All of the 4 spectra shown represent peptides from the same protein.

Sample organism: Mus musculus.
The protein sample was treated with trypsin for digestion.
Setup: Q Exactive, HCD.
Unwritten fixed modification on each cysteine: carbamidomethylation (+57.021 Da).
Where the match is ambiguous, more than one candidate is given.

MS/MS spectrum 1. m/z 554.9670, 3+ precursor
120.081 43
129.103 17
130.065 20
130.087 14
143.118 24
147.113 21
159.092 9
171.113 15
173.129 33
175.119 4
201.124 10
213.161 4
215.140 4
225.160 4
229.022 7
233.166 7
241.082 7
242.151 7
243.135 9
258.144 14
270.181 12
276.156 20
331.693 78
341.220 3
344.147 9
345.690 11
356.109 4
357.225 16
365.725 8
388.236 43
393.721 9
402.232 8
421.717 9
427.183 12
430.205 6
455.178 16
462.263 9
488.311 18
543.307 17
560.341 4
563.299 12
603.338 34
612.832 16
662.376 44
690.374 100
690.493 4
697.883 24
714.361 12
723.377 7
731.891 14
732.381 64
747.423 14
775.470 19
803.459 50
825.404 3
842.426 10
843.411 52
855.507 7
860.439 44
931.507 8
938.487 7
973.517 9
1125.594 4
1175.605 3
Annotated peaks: 147.11: y1, 276.16: y2, 488.31: y4, 603.34: y5, 732.38: y6, 860.44: y7, 973.52: y8, 731.89: y11 2+, 201.12: b2, 357.23: b3, 543.31: b4, 690.37: b5, 345.69: b5 2+, 803.46: b6, 402.23: b6 2+, 931.51: b7, 129.10: y1-H2O, 130.09: y1-NH3, 258.14: y2-H2O, 714.36: y6-H2O, 842.43: y7-H2O, 843.41: y7-NH3, 421.72: y7-H2O 2+, 723.38: y11-NH3 2+, 393.72: b6-NH3 2+, 173.13: a2, 662.38: a5, 213.16: int(VL), 215.14: int(LE-CO), 242.15: int(LQ), 243.14: int(LE), 344.15: int(EDV), 120.08: imm. F, 159.09: imm. W
Possible identities:
- SLRWFLQEDVLEK	0.99

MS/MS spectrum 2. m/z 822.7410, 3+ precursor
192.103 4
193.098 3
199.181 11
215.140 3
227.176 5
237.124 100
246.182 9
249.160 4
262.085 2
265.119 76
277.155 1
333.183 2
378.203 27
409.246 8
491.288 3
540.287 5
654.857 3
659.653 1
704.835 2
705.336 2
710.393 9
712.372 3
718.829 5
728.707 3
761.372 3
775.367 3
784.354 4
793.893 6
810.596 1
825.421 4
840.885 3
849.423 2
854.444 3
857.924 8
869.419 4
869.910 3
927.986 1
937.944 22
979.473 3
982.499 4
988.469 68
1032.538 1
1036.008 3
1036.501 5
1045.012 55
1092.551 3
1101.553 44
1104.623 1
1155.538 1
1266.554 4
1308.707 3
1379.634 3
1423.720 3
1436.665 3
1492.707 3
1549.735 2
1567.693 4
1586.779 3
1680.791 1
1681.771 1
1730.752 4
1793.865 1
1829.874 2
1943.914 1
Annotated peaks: 246.18: y2, 409.25: y3, 540.29: y4, 710.39: y6, 825.42: y7, 1308.71: y11, 654.86: y11 2+, 1423.72: y12, 712.37: y12 2+, 1586.78: y13, 793.89: y13 2+, 857.92: y14 2+, 937.94: y15 2+, 988.47: y16 2+, 1045.01: y17 2+, 1101.55: y18 2+, 265.12: b2, 378.20: b3, 491.29: b4, 849.42: y14-NH3 2+, 1036.01: y17-H2O 2+, 1036.50: y17-NH3 2+, 1092.55: y18-H2O 2+, 869.91: b14-H2O 2+, 237.12: a2, 199.18: int(II-CO), 215.14: int(IT), 227.18: int(II), 249.16: int(YI-CO), 262.09: int(TC), 277.16: int(YI)
Possible identities:
- TYIITCQYDVLRDDGLMYVK	0.99

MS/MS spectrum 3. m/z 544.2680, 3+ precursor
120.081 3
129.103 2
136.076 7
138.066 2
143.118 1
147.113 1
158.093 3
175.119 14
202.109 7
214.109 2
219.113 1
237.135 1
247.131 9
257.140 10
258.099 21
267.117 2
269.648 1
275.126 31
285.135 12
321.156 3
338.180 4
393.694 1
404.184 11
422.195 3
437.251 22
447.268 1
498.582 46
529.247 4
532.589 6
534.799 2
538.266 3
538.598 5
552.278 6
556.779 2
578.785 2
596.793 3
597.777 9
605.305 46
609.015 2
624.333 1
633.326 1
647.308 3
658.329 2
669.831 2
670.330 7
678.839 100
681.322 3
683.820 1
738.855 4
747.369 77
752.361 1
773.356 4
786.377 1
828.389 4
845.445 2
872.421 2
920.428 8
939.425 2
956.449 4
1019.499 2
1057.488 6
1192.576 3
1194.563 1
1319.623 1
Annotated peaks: 175.12: y1, 338.18: y2, 437.25: y3, 552.28: y4, 681.32: y5, 828.39: y6, 956.45: y7, 556.78: y8 2+, 605.31: y9 2+, 678.84: y10 2+, 747.37: y11 2+, 498.58: y11 3+, 275.13: b2, 138.07: b2 2+, 422.20: b3, 597.78: b9 2+, 647.31: b10 2+, 158.09: y1-NH3, 321.16: y2-NH3, 939.43: y7-NH3, 1192.58: y9-NH3, 596.79: y9-NH3 2+, 669.83: y10-H2O 2+, 670.33: y10-NH3 2+, 738.86: y11-NH3 2+, 404.18: b3-H2O, 786.38: b6-NH3, 393.69: b6-NH3 2+, 247.13: a2, 538.27: precursor-H2O 3+, 538.60: precursor-NH3 3+, 257.14: int(HF-CO), 285.14: int(HF), 658.33: int(PRQFE), 773.36: int(PRQFED), 120.08: imm. F, 136.08: imm. Y
Possible identities:
- HHFPRQFEDVYR	0.99

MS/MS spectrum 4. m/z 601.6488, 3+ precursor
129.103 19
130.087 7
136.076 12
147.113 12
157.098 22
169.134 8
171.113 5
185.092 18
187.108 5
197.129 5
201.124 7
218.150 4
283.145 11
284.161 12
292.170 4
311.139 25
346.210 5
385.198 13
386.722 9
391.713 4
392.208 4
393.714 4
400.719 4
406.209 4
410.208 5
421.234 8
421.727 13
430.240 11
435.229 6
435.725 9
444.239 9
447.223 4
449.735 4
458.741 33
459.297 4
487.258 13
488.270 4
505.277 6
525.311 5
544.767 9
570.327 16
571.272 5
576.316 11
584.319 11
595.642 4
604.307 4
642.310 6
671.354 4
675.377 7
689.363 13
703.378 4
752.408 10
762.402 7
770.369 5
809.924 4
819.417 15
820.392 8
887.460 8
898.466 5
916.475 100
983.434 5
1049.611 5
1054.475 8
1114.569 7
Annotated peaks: 147.11: y1, 346.21: y3, 459.30: y4, 675.38: y6, 762.40: y7, 819.42: y8, 410.21: y8 2+, 916.48: y9, 458.74: y9 2+, 1114.57: y11, 809.92: y15 2+, 185.09: b2, 284.16: b3, 447.22: b4, 689.36: b6, 393.71: b7 2+, 887.46: b8, 444.24: b8 2+, 129.10: y1-H2O, 130.09: y1-NH3, 570.33: y5-H2O, 898.47: y9-H2O, 449.74: y9-H2O 2+, 671.35: b6-H2O, 385.20: b7-NH3 2+, 435.23: b8-H2O 2+, 435.73: b8-NH3 2+, 820.39: b16-NH3 2+, 157.10: a2, 595.64: precursor-H2O 3+, 169.13: int(PV-CO), 197.13: int(PV), 406.21: int(YKN), 505.28: int(VYKN), 571.27: int(PGSSEL), 136.08: imm. Y
Possible identities:
- SPVYKNPTPGSSELAQK	0.99

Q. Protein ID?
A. Arylacetamide deacetylase (Aadac, Q99PG0).

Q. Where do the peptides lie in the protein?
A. HHFPRQFEDVYR (150-161), SLRWFLQEDVLEK (162-174), SPVYKNPTPGSSELAQK (293-309), TYIITCQYDVLRDDGLMYVK (334-353).

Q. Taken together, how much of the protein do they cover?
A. 62 of its 398 residues (16%).